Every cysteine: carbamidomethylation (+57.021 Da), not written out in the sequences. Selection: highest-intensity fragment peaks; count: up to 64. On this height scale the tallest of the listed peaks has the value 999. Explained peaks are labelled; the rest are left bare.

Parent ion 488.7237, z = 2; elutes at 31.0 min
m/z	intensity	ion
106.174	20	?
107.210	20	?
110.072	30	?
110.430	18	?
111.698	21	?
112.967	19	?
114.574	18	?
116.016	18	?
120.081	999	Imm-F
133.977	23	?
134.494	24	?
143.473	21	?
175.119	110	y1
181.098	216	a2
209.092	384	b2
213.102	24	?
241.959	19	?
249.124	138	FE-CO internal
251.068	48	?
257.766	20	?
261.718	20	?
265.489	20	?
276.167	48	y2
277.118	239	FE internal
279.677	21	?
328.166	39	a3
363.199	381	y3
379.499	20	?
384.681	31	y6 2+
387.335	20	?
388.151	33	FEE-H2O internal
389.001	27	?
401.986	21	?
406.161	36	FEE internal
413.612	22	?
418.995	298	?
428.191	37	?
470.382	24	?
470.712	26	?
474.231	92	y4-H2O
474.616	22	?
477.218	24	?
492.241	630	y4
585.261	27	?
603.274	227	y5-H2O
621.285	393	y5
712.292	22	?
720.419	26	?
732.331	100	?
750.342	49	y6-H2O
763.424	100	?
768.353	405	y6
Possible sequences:
- [Gln->pyro-Glu]-QPFEESTR (prob. 99%)
Modifications: cyclisation to pyroglutamate on the N-terminus | Chemical formula: C42H61N11O16 | Matched intensity: 78% | Species: Homo sapiens | Residues the ladder does not order: Q1-P2

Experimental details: The sample was obtained from Homo sapiens. Sample conditions: strain: U2OS; material: cells; extract: SUMO-modified peptides enriched; method: Q Exactive HF, fractionated; fraction: fraction 0. Peptides were generated by digestion with trypsin. Fragmentation | HCD.